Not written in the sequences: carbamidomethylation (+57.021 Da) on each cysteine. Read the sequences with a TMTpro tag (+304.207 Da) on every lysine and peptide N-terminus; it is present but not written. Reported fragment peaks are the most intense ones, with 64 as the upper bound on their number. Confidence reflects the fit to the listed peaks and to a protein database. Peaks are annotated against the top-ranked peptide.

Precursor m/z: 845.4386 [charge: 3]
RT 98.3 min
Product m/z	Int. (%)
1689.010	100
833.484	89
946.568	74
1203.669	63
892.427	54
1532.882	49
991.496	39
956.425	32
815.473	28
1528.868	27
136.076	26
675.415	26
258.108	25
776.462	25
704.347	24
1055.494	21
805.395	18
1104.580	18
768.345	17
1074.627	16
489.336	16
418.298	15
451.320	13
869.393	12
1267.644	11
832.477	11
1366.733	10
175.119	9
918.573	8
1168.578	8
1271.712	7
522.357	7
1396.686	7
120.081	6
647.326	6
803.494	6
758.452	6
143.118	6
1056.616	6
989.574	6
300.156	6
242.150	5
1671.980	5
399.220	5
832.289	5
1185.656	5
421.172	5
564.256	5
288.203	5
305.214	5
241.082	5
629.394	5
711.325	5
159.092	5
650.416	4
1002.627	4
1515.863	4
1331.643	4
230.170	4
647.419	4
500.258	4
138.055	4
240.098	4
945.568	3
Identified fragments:
* 175.12 = y1
* 564.26 = y4
* 711.33 = y5
* 768.35 = y6
* 869.39 = y7
* 956.43 = y8
* 1055.49 = y9
* 1168.58 = y10
* 1331.64 = y11
* 418.30 = b1
* 489.34 = b2
* 675.42 = b3
* 776.46 = b4
* 833.48 = b5
* 946.57 = b6
* 1074.63 = b7
* 1203.67 = b8
* 1366.73 = b9
* 500.26 = y4-CH4SO
* 647.33 = y5-CH4SO
* 704.35 = y6-CH4SO
* 805.40 = y7-CH4SO
* 892.43 = y8-CH4SO
* 991.50 = y9-CH4SO
* 1104.58 = y10-CH4SO
* 1267.64 = y11-CH4SO
* 1396.69 = y12-CH4SO
* 758.45 = b4-H2O
* 815.47 = b5-H2O
* 1056.62 = b7-H2O
* 1185.66 = b8-H2O
* 647.42 = a3
* 918.57 = a6
* 240.10 = QE-H2O internal
* 242.15 = IQ internal
* 258.11 = QE internal
* 421.17 = QEY internal
* 120.08 = immonium F
* 136.08 = immonium Y
* 159.09 = immonium W
* 305.21 = whole tag
Candidate: LAWTGIQEYLVSTGFNQM(ox)R
Certainty: very strong, 99%
Other possibilities: none
Mods: oxidation on M18
Chemical formula: C108[13C]7H177N27[15N]2O33S
Error: -0.8 ppm
Intensity explained: 72%
Bond coverage: 16 of 18
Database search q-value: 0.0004
Observed mass: 2533.294 Da
Order taken from the database: N16-M18

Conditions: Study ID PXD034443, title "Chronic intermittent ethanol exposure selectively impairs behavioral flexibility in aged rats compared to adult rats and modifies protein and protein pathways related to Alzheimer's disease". Material from Rattus norvegicus was analysed. Experimental condition: material: hippocampus; time: young adult (8 weeks old at start); tmt mix: ethanol gavage and water gavage rats; fraction: 20. Digestion was done with trypsin. The data come from Q Exactive HF.